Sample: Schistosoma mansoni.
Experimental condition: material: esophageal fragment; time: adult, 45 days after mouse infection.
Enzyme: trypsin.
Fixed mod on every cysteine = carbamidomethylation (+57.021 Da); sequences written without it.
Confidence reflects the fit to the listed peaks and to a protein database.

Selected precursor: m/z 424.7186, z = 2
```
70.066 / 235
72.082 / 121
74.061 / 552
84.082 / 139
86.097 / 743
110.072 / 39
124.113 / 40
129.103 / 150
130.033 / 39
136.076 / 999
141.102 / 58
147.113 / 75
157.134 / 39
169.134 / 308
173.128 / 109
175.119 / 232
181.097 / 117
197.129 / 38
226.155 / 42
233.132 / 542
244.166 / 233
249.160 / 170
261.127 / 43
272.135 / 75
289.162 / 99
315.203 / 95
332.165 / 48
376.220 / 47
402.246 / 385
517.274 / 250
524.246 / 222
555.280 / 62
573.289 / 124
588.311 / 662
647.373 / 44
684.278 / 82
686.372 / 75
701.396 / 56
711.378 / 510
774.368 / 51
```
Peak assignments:
175.119 → y1
289.162 → y2
402.246 → y3
517.274 → y4
588.311 → y5
701.396 → y6
261.127 → b2
332.165 → b3
272.135 → y2-NH3
197.129 → b2-CH4SO
233.132 → a2
86.097 → imm(L/I)
Possible peptides:
- M(ox)IADINR (prob. 98%)
Modifications: oxidation on M1 | Molecular formula: C34H61N11O12S | Mass error: +0.5 ppm | Explained intensity: 40% | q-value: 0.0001 | Residues whose order the peaks leave open: none